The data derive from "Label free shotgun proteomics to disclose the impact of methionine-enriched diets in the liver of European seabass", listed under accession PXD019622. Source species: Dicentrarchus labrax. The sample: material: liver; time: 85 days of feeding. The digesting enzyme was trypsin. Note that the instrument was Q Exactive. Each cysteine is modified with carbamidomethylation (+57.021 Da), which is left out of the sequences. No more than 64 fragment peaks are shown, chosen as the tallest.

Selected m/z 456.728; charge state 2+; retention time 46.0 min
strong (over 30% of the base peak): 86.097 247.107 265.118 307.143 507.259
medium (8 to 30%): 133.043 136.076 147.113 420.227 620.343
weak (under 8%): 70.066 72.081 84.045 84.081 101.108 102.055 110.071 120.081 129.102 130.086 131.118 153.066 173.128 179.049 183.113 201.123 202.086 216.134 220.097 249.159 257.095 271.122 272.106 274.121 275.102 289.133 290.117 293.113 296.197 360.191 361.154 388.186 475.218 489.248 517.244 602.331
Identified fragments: 147.113 [y1 +K], 307.143 [y2 +C], 420.227 [y3 +I], 507.259 [y4 +S], 620.343 [y5 +L], 293.113 [b2 +EY], 129.102 [y1-H2O], 130.086 [y1-NH3], 289.133 [y2-H2O], 290.117 [y2-NH3], 489.248 [y4-H2O], 602.331 [y5-H2O], 275.102 [b2-H2O], 388.186 [b3-H2O], 475.218 [b4-H2O], 102.055 [a1], 265.118 [a2], 173.128 [int. LS-CO], 183.113 [int. LS-H2O], 201.123 [int. LS], 274.121 [int. IC], 361.154 [int. SIC], 84.045 [Imm-E-H2O], 84.081 [Imm-K-NH3], 86.097 [Imm-L/I], 101.108 [Imm-K], 133.043 [Imm-C(cam)], 136.076 [Imm-Y]
Call: EYLSICK [firm, 99%]
Modifications: only the fixed ones
Theoretical neutral mass: 911.4423 Da
Backbone bonds with an ion: 5 of 6
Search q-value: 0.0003
Protein's organism: Dicentrarchus labrax
Measured neutral mass: 911.441 Da
Order not shown by the fragments: E1-Y2